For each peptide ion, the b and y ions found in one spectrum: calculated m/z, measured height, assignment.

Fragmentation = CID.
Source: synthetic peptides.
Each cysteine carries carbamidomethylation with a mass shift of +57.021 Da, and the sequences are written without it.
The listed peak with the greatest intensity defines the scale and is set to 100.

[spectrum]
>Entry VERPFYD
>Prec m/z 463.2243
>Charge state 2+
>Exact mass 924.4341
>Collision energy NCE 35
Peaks
134.045[5] y1
229.118[15] b2
241.640[2] b4++
297.108[33] y2
315.174[2] b5++
385.219[50] b3
396.706[100] b6++
413.690[1] y6++
444.177[2] y3
482.272[5] b4
541.229[47] y4
629.341[53] b5
697.330[42] y5
792.404[57] b6
826.373[8] y6

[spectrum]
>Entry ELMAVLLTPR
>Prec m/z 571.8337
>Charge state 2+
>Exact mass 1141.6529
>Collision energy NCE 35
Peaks
175.119[2] y1
243.134[6] b2
272.172[31] y2
373.219[100] y3
374.174[18] b3
445.212[8] b4
450.770[5] y8++
486.303[48] y4
544.280[30] b5
599.388[88] y5
657.364[26] b6
698.456[30] y6
769.493[21] y7
770.448[69] b7
871.496[27] b8
900.534[16] y8

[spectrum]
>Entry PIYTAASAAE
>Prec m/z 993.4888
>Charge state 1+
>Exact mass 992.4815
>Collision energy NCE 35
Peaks
374.207[6] b3
475.255[10] b4
519.241[2] y6
546.292[7] b5
617.329[40] b6
620.289[3] y7
704.361[22] b7
775.398[54] b8
783.352[10] y8
846.436[100] b9
896.436[2] y9

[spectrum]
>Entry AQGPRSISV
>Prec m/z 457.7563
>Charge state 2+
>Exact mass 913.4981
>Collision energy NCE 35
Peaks
200.103[35] b2
205.118[54] y2
257.124[6] b3
318.202[1] y3
355.701[4] b7++
358.208[8] y7++
399.217[43] b8++
405.234[3] y4
422.238[21] y8++
510.278[3] b5
597.310[3] b6
658.388[12] y6
710.394[72] b7
715.410[100] y7
797.426[18] b8

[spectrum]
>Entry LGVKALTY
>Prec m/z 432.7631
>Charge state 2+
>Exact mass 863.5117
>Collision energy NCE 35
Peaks
171.113[9] b2
182.081[61] y1
270.181[5] b3
283.129[28] y2
342.226[9] b7++
347.710[5] y6++
376.221[2] y7++
396.213[2] y3
398.276[3] b4
467.250[2] y4
469.313[3] b5
582.397[31] b6
595.345[17] y5
683.445[100] b7
694.413[21] y6
751.435[18] y7

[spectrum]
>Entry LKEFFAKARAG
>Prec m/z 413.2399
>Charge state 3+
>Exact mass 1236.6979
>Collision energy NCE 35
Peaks
187.611[1] y4++
242.186[5] b2
251.658[2] y5++
287.177[3] y6++
303.178[2] y3
333.186[1] b5++
360.711[10] y7++
368.705[2] b6++
371.229[4] b3
374.215[16] y4
434.245[17] y8++
498.767[100] y9++
502.310[8] y5
518.297[1] b4
562.814[52] y10++
573.347[6] y6
581.840[4] b10++
665.366[1] b5
720.415[2] y7
736.403[2] b6

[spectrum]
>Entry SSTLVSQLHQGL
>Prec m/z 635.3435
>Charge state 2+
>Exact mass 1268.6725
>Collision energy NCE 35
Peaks
276.119[3] b3
317.182[7] y3
389.203[14] b4
441.246[1] y8++
454.241[31] y4
488.271[31] b5
497.788[4] y9++
541.285[7] b10++
548.311[14] y10++
567.325[32] y5
569.796[50] b11++
575.304[6] b6
591.828[3] y11++
695.383[17] y6
703.362[12] b7
782.416[100] y7
816.446[15] b8
881.484[40] y8
953.505[18] b9
994.568[7] y9
1081.564[3] b10

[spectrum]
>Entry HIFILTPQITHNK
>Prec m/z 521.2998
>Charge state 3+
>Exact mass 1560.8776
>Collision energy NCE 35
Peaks
251.150[13] b2
261.156[7] y2
306.677[2] y5++
312.697[1] b5++
363.221[8] b6++
398.219[7] b3
411.747[3] b7++
419.233[100] y7++
469.756[12] y8++
475.777[4] b8++
499.262[16] y4
511.303[16] b4
526.298[1] y9++
582.842[6] b10++
612.346[16] y5
624.387[26] b5
651.372[6] b11++
656.375[60] y11++
708.393[10] b12++
712.917[13] y12++
725.434[31] b6
740.405[5] y6
837.458[33] y7
938.505[4] y8
950.546[3] b8
1051.589[2] y9